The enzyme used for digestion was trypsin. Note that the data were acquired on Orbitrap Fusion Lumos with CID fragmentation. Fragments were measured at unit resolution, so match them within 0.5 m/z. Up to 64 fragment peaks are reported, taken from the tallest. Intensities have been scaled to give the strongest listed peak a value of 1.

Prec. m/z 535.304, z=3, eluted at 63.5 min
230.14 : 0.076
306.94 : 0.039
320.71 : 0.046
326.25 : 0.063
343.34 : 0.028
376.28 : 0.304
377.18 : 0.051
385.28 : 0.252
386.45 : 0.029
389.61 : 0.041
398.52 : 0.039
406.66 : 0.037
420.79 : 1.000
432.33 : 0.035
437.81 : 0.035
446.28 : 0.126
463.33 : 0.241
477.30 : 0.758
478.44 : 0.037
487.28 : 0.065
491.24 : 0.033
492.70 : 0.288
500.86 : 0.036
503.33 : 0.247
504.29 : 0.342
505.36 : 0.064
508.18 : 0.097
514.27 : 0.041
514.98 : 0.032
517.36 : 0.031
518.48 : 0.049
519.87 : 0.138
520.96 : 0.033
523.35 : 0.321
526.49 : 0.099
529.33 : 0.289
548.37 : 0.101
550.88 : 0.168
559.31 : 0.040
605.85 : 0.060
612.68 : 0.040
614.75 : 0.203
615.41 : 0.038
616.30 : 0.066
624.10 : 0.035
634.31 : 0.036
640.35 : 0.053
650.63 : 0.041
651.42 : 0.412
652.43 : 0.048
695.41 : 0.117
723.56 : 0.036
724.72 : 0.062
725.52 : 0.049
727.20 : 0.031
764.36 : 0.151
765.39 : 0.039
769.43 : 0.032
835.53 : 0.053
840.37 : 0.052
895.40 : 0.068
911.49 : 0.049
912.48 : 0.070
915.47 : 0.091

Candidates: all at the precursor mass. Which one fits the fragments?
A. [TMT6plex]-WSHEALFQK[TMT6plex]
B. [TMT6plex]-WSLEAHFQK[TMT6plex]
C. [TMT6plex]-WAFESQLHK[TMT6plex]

Answer: A

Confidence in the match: 99%
What each peak is: y1 at 376.28; y2 at 504.29; y3 at 651.42; y4 at 764.36; y5 at 835.53; b2 at 503.33; b3 at 640.35; b4 at 769.43; b4 2+ at 385.28; b5 at 840.37; b5 2+ at 420.79; b6 2+ at 477.30; b7 2+ at 550.88; b8 2+ at 614.75; y2-NH3 at 487.28; parent-H2O 3+ at 529.33; y1 isotope at 377.18; y2 isotope at 505.36; y3 isotope at 652.43; y4 isotope at 765.39